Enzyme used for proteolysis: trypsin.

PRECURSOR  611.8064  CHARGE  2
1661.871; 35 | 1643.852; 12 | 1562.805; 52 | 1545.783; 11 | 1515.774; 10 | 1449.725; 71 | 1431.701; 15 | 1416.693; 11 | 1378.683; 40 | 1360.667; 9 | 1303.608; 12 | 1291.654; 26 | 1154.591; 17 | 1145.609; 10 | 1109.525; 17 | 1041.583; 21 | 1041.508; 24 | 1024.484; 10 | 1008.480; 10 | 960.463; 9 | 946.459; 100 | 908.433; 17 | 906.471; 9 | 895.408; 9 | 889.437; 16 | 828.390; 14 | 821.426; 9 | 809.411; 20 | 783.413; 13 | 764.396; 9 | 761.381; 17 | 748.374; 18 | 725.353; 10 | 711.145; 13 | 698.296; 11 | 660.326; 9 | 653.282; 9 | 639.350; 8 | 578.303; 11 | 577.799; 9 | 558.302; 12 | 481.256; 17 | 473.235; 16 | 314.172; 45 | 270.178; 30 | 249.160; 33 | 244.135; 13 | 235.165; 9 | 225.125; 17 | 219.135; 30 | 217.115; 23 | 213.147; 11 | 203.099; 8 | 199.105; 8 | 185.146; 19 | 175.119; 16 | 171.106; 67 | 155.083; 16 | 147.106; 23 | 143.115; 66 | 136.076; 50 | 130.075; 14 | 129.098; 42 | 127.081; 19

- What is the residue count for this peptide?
  Number of residues: 11.

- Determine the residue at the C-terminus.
  R, that is, arginine.

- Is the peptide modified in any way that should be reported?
  No, there is none to report.

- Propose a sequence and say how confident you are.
  LYGGATQVEER - 0.99

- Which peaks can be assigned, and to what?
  {"Imm-Y": 136.076, "y(1)": 175.119, "a(2)": 249.160, "y(5)": 660.326, "y(6)": 761.381, "y(8)": 889.437, "y(9)": 946.459, "y(10)": 1109.525}
Apparently also in the isolation window: AVVLASHLGRPNGSPNDK (3+), giving y(4) 473.235, y(8) 828.390, y(10) 1041.508, y(11) 1154.591, y(12) 1291.654, y(13) 1378.683, y(14) 1449.725, y(15) 1562.805, y(16) 1661.871